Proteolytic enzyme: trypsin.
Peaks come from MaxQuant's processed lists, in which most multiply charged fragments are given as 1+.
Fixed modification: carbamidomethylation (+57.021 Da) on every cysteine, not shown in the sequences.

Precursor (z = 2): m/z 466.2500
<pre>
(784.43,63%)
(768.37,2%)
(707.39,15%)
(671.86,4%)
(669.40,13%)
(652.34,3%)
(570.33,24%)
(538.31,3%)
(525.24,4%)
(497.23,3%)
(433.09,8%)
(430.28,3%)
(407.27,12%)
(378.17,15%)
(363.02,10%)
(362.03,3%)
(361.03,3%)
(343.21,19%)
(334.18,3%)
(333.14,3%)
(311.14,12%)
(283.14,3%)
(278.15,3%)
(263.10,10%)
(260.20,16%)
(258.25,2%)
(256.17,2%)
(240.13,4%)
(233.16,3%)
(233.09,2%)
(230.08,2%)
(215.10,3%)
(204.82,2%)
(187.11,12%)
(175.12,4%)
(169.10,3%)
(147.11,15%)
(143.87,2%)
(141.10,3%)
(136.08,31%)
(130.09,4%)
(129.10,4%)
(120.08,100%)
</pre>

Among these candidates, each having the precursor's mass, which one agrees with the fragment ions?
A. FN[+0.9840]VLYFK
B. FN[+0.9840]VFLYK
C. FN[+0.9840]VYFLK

Answer: C (FN[+0.9840]VYFLK).

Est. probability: 99%
Explained peaks: 120.08 is imm. F | 129.10 is y1-H2O | 130.09 is y1-NH3 | 136.08 is imm. Y | 147.11 is y1 | 187.11 is N[+0.9840]V-CO internal | 215.10 is N[+0.9840]V internal | 260.20 is y2 | 263.10 is b2 | 283.14 is YF-CO internal | 311.14 is YF internal | 334.18 is a3 | 378.17 is N[+0.9840]VY internal | 407.27 is y3 | 525.24 is b4 | 570.33 is y4 | 669.40 is y5 | 784.43 is y6